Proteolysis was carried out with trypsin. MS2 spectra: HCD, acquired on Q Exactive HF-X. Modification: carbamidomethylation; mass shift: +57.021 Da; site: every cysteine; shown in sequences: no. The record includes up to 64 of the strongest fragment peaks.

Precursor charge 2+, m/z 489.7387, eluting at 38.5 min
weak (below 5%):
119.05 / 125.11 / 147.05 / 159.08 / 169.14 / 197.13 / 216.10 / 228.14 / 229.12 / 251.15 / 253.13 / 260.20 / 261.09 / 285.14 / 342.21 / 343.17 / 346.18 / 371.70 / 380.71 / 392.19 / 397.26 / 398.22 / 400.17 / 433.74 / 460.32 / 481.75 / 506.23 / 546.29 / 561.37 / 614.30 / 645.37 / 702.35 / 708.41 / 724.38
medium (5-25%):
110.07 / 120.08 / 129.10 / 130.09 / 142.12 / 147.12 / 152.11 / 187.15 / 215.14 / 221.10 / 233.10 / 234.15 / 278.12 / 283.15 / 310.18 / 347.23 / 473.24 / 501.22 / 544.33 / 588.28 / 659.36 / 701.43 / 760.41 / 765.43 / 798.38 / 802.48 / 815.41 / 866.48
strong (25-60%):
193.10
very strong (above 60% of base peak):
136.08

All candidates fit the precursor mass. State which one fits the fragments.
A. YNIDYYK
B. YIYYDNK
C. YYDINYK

Which one? A, YNIDYYK.

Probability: 99%
Annotated peaks: y1-18 129.10 | y1-17 130.09 | immonium Y 136.08 | y1 147.12 | b2-17 261.09 | b2 278.12 | y2 310.18 | int(NID) 343.17 | int(IDY) 392.19 | y3 473.24 | b4 506.23 | y4 588.28 | y6-17 798.38 | y6 815.41
Looks chimeric with: LTGM[Oxidation]TLLSK, 2+, precursor 490.29. Ions: b2 215.14 | y2 234.15 | y3 347.23 | y4 460.32 | y5 561.37 | y6 708.41 | y7 765.43 | y8 866.48